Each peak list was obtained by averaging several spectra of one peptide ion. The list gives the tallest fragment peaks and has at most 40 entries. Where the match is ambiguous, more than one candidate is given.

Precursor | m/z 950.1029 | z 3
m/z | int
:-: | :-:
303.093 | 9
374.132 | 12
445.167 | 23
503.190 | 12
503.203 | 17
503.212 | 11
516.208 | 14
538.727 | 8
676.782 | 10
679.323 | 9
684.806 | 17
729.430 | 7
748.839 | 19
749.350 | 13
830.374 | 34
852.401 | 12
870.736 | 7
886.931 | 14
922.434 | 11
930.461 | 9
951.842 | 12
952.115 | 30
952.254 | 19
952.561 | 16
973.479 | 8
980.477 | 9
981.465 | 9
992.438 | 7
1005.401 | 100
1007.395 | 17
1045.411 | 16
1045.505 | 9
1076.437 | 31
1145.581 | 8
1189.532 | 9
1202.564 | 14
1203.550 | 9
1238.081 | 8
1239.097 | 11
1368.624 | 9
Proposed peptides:
1. (ac)-MEAAADEERPLIQYLAPEDDEASSR (prob. 0.90)
Modifications: acetylation on the N-terminus | Elemental formula: C119H186N32O47S | Bond coverage: 11 of 24 | Residues whose order the peaks leave open: M1-E2, D6-E8, P10-I12, P17-R25
Fragment annotation: 1005.401 -> y9 | 503.212 -> y9(2+) | 1076.437 -> y10 +A | 538.727 -> y10(2+) | 1189.532 -> y11 +L | 676.782 -> y12(2+) +Y | 980.477 -> y17(2+) | 1202.564 -> y21(2+) | 1238.081 -> y22(2+) +A | 303.093 -> b2 +(ac)-ME | 374.132 -> b3 +A | 445.167 -> b4 +A | 516.208 -> b5 +A | 1045.411 -> b9 | 1368.624 -> b12 +PLI | 684.806 -> b12(2+) | 748.839 -> b13(2+) +Q | 830.374 -> b14(2+) +Y | 886.931 -> b15(2+) +L | 922.434 -> b16(2+) +A | 749.350 -> b13(2+) M+1

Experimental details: The sample was prepared from Zea mays. The fragmentation method was CID.